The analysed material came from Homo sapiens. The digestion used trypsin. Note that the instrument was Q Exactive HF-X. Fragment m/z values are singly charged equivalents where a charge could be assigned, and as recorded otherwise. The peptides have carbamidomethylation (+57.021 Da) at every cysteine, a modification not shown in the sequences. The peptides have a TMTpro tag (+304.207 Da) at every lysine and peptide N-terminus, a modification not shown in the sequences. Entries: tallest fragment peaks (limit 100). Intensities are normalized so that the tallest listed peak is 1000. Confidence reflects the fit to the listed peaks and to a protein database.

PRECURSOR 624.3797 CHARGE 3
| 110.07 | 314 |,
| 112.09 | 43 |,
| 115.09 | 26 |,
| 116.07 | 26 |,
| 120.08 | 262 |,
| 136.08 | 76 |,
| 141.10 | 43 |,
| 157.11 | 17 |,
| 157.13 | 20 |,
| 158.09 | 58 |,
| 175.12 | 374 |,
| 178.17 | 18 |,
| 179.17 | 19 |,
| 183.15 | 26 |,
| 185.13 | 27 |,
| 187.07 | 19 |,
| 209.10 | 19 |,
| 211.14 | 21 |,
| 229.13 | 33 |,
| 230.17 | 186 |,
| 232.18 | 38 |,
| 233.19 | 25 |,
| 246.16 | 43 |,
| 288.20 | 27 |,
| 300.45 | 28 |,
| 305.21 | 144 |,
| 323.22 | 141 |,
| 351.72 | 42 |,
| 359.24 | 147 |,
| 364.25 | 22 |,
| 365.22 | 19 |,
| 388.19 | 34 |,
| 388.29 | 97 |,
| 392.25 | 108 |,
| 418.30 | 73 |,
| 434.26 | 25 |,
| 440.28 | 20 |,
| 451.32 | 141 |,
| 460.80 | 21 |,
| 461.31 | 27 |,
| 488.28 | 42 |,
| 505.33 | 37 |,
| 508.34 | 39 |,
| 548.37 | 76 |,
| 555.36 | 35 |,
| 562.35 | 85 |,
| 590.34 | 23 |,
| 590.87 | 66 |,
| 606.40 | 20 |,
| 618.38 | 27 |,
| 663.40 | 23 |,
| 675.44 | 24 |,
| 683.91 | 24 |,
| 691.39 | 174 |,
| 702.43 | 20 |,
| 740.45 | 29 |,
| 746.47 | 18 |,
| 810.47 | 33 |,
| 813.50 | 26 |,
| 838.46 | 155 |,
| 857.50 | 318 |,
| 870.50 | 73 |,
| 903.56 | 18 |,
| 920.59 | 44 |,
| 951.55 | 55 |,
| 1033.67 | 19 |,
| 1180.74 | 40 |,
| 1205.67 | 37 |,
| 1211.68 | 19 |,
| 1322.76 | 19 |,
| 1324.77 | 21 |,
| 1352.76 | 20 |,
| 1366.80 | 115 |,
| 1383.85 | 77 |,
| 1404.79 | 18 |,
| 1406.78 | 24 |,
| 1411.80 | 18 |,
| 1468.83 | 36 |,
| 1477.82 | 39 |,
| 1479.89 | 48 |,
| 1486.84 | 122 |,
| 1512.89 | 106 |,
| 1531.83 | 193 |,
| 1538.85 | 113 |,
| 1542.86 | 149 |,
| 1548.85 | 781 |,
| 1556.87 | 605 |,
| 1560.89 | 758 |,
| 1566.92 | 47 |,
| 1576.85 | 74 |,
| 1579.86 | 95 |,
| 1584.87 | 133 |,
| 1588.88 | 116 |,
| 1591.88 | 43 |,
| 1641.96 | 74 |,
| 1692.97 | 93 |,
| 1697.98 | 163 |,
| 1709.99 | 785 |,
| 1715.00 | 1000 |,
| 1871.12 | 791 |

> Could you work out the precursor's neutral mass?
Result 1870.117 Da; calc: (m/z − 1.00728) × 3.

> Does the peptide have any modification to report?
None to report.

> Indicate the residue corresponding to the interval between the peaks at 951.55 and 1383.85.
Gap of 432.30 observed, consistent with residue mass 432.30 for lysine (K) with a TMTpro tag.

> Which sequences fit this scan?
1. SLGEFIKELAR - 99%

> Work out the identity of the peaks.
Imm-R-NH3 (112.09), Imm-F (120.08), y1-H2O (157.11), y1-NH3 (158.09), y1 (175.12), y2-NH3 (229.13), y2 (246.16), tag ion (305.21), y3 (359.24), a1 (364.25), b1 (392.25), y5++ (460.80), y4 (488.28), b2 (505.33), b3 (562.35), y7++ (590.87), precursor-H2O+++ (618.38), a4 (663.40), IKE internal (675.44), y9++ (683.91), b4 (691.39), y10++ (740.45), KELA internal (746.47), a5 (810.47), b9++ (813.50), b5 (838.46), y5-NH3 (903.56), y5 (920.59), b6 (951.55), y6 (1033.67), y7 (1180.74), y9 (1366.80), b7 (1383.85), y10 (1479.89), b8 (1512.89), precursor (1871.12)

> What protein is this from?
Laminin subunit alpha-2 (LAMA2, P24043), residues 1677 to 1687.

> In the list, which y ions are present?
y1, y2, y3, y4, y5, y6, y7, y9 and y10.

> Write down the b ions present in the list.
b1, b2, b3, b4, b5, b6, b7, b8 and b9.